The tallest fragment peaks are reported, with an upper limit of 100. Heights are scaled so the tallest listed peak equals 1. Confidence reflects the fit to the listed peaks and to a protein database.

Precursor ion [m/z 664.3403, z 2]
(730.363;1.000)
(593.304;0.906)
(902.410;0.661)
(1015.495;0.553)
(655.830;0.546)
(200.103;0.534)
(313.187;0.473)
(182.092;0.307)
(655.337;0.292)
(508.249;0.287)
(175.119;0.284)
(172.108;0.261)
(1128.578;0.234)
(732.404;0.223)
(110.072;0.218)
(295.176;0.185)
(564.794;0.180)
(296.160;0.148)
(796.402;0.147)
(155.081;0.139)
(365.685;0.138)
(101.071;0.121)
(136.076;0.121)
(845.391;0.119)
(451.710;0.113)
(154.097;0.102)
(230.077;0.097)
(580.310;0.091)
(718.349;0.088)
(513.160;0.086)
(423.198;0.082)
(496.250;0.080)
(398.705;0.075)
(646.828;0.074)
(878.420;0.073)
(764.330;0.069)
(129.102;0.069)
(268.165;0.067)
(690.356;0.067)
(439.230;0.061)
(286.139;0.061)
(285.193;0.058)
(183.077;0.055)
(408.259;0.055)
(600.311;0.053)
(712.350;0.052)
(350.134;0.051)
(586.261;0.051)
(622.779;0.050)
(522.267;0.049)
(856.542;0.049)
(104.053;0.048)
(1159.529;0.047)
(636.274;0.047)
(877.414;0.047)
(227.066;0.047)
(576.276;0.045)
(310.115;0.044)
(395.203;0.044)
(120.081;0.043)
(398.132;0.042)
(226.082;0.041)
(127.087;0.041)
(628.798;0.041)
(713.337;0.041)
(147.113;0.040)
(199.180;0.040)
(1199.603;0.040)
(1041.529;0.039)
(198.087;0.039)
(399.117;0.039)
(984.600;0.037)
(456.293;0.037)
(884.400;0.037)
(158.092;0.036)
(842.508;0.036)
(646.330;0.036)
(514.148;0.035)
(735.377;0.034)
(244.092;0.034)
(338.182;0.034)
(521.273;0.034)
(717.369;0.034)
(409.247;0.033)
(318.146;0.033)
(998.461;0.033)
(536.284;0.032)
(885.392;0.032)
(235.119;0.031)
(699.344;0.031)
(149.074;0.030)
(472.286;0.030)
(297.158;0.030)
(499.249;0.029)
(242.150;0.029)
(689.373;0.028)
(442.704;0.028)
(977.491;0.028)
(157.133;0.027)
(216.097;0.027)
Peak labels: y1 at 175.119 | y4 at 496.250 | y5 at 593.304 | y6 at 730.363 | y6++ at 365.685 | y7 at 845.391 | y7++ at 423.198 | y8 at 902.410 | y8++ at 451.710 | y9 at 1015.495 | y9++ at 508.249 | y10 at 1128.578 | y10++ at 564.794 | y11++ at 600.311 | b2 at 200.103 | b3 at 313.187 | b7 at 735.377 | y1-NH3 at 158.092 | y5-NH3 at 576.276 | y6-H2O at 712.350 | y6-NH3 at 713.337 | y8-H2O at 884.400 | y8-NH3 at 885.392 | y8-H2O++ at 442.704 | y9-NH3 at 998.461 | y9-H2O++ at 499.249 | b2-H2O at 182.092 | b2-NH3 at 183.077 | b3-H2O at 295.176 | b3-NH3 at 296.160 | b4-H2O at 408.259 | b4-NH3 at 409.247 | b6-H2O at 580.310 | b7-H2O at 717.369 | b7-NH3 at 718.349 | a1 at 101.071 | a2 at 172.108 | a3 at 285.193 | prec-H2O++ at 655.337 | prec-NH3++ at 655.830 | int HP at 235.119 | int LGD at 286.139 | int GDH at 310.115 | imm(H) at 110.072 | imm(F) at 120.081
First choice: QAILGDHPSSFR, firm
Calculated mass: 1326.6680 Da; Explained intensity: 74%; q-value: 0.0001; Precursor neutral mass: 1326.666 Da; Order not shown by the fragments: S9-F11
Probably co-isolated: EGYVLQATC[+57.0215]ER, charge 2, m/z 663.31; its peaks: b3 at 350.134 | y5 at 636.274 | y6 at 764.330 | y7 at 877.414

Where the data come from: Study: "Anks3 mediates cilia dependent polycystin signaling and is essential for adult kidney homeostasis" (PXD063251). organism=Mus musculus. For digestion, trypsin was used. Which instrument? Q Exactive Plus.